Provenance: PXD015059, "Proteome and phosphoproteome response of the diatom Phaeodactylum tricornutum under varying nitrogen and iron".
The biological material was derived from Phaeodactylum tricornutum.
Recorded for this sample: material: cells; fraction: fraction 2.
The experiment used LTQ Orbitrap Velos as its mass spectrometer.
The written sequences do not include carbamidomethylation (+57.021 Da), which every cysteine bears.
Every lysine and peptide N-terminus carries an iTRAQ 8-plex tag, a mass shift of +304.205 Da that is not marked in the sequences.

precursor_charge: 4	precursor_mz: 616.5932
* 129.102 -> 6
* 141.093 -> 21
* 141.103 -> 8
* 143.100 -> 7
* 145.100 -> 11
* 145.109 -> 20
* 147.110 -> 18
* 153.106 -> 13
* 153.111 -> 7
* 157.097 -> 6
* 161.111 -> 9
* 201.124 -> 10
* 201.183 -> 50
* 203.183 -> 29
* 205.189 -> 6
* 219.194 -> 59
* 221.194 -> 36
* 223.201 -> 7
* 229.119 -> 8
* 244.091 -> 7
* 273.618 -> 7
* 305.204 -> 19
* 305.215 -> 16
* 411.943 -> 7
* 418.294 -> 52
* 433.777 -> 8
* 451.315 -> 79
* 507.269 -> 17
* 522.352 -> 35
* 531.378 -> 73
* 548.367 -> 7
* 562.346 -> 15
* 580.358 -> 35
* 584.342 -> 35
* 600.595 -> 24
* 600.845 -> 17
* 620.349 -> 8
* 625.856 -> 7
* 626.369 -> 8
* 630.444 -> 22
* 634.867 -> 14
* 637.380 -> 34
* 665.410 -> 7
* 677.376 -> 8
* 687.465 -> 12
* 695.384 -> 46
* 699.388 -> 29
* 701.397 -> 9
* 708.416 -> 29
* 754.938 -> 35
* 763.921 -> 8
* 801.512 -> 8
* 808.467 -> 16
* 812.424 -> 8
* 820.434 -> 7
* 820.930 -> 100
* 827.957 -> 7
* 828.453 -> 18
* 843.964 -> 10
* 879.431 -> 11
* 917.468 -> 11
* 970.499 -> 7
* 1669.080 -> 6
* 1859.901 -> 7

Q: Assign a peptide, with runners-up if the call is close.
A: ILVGNKCDM[Oxidation]LDEK - 99%

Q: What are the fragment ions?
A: 451.315 (y1 +K) | 580.358 (y2 +E) | 695.384 (y3 +D) | 808.467 (y4 +L) | 917.468 (y10++) | 418.294 (b1 +I) | 531.378 (b2 +L) | 630.444 (b3 +V) | 687.465 (b4 +G) | 801.512 (b5 +N) | 754.938 (b8++ +KCD) | 828.453 (b9++ +M[Oxidation]) | 562.346 (y2-H2O) | 677.376 (y3-H2O) | 600.595 (prec-CH4SO++++) | 305.215 (cleaved tag) | 600.845 (prec-CH4SO++++ isotope)

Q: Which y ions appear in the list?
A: y1, y2, y3, y4 and y10.

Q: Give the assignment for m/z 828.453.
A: Assignment for m/z 828.453: b9++, i.e. the first 9 residues (ILVGNKCDM), charge 2+.

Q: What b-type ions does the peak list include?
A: b1, b2, b3, b4, b5, b8 and b9.

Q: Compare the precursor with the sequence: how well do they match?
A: -8.3 ppm, based on a calculated m/z of 616.5983.